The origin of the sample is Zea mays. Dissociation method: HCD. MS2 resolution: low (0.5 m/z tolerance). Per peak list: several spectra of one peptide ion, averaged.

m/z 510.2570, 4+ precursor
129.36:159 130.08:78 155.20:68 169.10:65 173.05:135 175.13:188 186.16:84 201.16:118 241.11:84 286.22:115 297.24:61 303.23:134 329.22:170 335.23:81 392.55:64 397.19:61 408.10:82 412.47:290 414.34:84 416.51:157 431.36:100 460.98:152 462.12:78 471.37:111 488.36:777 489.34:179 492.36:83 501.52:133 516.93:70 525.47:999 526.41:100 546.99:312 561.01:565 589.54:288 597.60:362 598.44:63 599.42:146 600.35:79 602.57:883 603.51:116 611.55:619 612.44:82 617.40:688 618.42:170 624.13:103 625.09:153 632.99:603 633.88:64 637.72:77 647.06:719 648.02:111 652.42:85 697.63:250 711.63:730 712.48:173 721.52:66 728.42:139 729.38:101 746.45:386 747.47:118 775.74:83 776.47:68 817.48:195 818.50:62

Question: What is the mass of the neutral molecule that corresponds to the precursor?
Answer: A neutral mass of 2036.999 Da follows from (m/z − 1.00728) × 4.

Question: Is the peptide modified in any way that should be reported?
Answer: No modification to report.

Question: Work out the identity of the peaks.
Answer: y1 at 175.13; y2 at 303.23; y3 at 431.36; y4 at 488.36; y5 at 617.40; y6 at 746.45; y7 at 817.48; b3 at 329.22; b6^2 at 335.23; b8^2 at 412.47; b9^2 at 460.98; b10^2 at 525.47; b11^2 at 561.01; b12^2 at 611.55; b13^2 at 647.06; b14^2 at 711.63; y2-NH3 at 286.22; y6-H2O at 728.42; b6-NH3 at 652.42; b12-H2O^2 at 602.57; a2 at 186.16; y3-NH3 or a4 at 414.34; y5-H2O or y11-H2O^2 at 599.42; y4 13C at 489.34; y5 13C at 618.42; y6 13C at 747.47; y7 13C at 818.50

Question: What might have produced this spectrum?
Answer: RGDIARPGPEATAEEGQQR
Confidence: high

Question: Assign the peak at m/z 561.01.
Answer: The peak at m/z 561.01 is the ion b11^2, which here means the first 11 residues (RGDIARPGPEA), charge 2+.

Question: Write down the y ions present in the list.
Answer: y1, y2, y3, y4, y5, y6 and y7.